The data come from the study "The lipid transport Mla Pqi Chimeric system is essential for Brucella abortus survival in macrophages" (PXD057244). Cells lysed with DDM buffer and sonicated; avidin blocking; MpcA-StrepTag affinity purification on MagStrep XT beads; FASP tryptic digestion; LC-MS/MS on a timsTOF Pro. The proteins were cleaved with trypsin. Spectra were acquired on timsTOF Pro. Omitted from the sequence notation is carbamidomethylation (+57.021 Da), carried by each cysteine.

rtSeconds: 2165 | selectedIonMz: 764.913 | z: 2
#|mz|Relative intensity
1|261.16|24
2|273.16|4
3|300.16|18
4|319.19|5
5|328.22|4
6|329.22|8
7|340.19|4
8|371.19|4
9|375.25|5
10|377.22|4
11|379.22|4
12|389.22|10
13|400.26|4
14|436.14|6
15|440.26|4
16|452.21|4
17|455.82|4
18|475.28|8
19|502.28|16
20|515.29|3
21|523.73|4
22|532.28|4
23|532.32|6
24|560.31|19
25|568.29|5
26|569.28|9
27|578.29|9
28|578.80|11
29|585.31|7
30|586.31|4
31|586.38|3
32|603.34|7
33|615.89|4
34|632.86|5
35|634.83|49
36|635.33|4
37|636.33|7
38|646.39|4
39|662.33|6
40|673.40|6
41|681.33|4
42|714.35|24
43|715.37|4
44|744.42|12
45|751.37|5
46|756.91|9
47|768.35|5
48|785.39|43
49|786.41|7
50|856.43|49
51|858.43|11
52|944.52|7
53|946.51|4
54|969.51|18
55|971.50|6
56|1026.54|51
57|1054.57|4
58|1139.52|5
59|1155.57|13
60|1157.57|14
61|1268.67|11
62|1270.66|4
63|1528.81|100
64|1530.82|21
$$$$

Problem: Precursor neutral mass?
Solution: 1527.811 Da, i.e. (m/z − 1.00728) × 2.

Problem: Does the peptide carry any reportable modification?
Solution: No, nothing to report.

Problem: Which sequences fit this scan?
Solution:
1) LFLEGLAAEHATTR, 99%

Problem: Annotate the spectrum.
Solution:
mz,ion
261.16,b2
300.16,internal LEG
371.19,internal EGLA
377.22,y3
532.28,b10-H2O(2+)
560.31,b5
568.29,y5-NH3
569.28,y11-H2O(2+)
578.29,y11(2+)
578.80,y11(2+)+i
585.31,y5
634.83,y12(2+)
673.40,b6
714.35,y6
744.42,b7
785.39,y7
856.43,y8
944.52,b9
969.51,y9
1026.54,y10
1155.57,y11
1268.67,y12
1528.81,precursor